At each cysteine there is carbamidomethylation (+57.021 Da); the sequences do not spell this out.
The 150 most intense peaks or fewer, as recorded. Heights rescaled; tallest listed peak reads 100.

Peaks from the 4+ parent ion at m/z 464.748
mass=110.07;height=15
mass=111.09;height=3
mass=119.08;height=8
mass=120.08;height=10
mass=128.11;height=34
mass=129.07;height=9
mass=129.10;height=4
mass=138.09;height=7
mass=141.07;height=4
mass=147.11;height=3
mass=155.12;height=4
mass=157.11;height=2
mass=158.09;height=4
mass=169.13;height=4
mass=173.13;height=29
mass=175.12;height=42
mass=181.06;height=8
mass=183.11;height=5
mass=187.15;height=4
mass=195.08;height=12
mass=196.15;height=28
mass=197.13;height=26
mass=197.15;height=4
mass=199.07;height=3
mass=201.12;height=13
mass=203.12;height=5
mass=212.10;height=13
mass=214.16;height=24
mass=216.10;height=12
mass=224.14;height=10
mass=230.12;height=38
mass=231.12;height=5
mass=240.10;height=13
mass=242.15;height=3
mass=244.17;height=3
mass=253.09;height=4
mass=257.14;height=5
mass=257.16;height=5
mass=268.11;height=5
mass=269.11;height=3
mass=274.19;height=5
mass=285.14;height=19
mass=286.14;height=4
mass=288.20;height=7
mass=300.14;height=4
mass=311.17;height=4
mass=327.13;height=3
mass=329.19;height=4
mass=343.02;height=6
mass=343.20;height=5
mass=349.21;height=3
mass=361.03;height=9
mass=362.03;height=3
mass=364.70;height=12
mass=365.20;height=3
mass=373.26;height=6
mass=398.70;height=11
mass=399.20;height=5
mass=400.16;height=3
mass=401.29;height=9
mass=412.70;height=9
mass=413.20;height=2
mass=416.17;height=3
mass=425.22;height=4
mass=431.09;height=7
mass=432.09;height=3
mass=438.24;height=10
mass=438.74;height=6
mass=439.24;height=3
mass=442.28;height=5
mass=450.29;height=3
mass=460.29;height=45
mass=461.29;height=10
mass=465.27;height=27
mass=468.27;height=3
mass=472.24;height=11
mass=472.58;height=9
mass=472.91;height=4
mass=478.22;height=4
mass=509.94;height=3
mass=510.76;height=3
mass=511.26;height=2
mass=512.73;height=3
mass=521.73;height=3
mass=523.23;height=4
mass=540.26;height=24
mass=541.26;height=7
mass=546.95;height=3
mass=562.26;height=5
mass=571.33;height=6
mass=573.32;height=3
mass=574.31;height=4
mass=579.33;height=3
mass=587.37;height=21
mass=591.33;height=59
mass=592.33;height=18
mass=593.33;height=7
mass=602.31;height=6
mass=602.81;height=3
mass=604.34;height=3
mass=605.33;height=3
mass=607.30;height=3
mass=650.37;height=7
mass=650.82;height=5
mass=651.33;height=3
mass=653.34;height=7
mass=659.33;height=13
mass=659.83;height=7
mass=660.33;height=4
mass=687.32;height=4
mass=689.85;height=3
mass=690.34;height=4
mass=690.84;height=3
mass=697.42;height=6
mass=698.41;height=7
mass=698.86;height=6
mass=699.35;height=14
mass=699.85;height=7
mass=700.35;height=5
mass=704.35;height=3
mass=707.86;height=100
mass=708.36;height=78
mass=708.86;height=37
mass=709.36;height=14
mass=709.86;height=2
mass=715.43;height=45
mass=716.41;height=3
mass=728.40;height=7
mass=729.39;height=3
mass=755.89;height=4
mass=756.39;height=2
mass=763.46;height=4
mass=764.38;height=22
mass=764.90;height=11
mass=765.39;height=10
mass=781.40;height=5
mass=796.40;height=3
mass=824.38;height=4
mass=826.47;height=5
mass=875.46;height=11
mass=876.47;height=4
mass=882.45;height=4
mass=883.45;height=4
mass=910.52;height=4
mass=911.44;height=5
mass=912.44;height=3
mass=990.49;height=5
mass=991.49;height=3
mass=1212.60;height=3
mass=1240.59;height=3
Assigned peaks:
  110.07 imm H
  120.08 imm F
  157.11 y(1)-H2O
  158.09 y(1)-NH3
  173.13 a(2)
  175.12 y(1)
  183.11 b(2)-H2O
  201.12 b(2)
  212.10 internal-PN
  214.16 internal-QL-CO
  230.12 internal-TQ
  231.12 internal-TQ M+1
  242.15 internal-QL
  257.14 internal-FH-CO
  257.16 y(2)-NH3
  274.19 y(2)
  285.14 internal-FH
  286.14 internal-FH M+1
  311.17 b(3)-H2O
  343.20 internal-TQL
  364.70 y(6)²⁺
  365.20 y(6)²⁺ M+1
  373.26 y(3)
  400.16 internal-DFH
  438.24 y(7)²⁺
  438.74 y(7)²⁺ M+1
  439.24 y(7)²⁺ M+2
  442.28 y(4)-H2O
  460.29 y(4)
  461.29 y(4) M+1
  472.24 y(12)³⁺
  472.58 y(12)³⁺ M+1
  472.91 y(12)³⁺ M+2
  509.94 y(13)³⁺
  540.26 internal-PNGRD
  541.26 internal-PNGRD M+1
  573.32 y(5)-H2O
  574.31 y(5)-NH3
  591.33 y(5)
  592.33 y(5) M+1
  593.33 y(5) M+2
  602.31 y(10)²⁺
  602.81 y(10)²⁺ M+1
  650.82 y(11)-NH3²⁺
  651.33 y(11)-NH3²⁺ M+1
  659.33 y(11)²⁺
  659.83 y(11)²⁺ M+1
  660.33 y(11)²⁺ M+2
  687.32 internal-PNGRDF
  689.85 b(12)-H2O²⁺
  699.35 y(12)-NH3²⁺
  699.85 y(12)-NH3²⁺ M+1
  700.35 y(12)-NH3²⁺ M+2
  707.86 y(12)²⁺
  708.36 y(12)²⁺ M+1
  708.86 y(12)²⁺ M+2
  709.36 y(12)²⁺ M+3
  728.40 y(6)
  729.39 y(6) M+1
  755.89 y(13)-NH3²⁺
  756.39 y(13)-NH3²⁺ M+1
  875.46 y(7)
  876.47 y(7) M+1
  990.49 y(8)
  991.49 y(8) M+1
Assignment: VTQLPNGRDFHMSVVR
P(correct): 0.99
Runners-up: none close
Modifications: none; Chemical formula: C80H130N26O23S; Calculated monoisotopic mass: 1854.9523 Da; Intensity explained: 59%; Taxon: Homo sapiens; Measured neutral mass: 1854.963 Da; Stretches of unproven order: V1-T2, G7-R8

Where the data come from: The sample derives from Homo sapiens. The digestion used trypsin. Acquired with HCD fragmentation.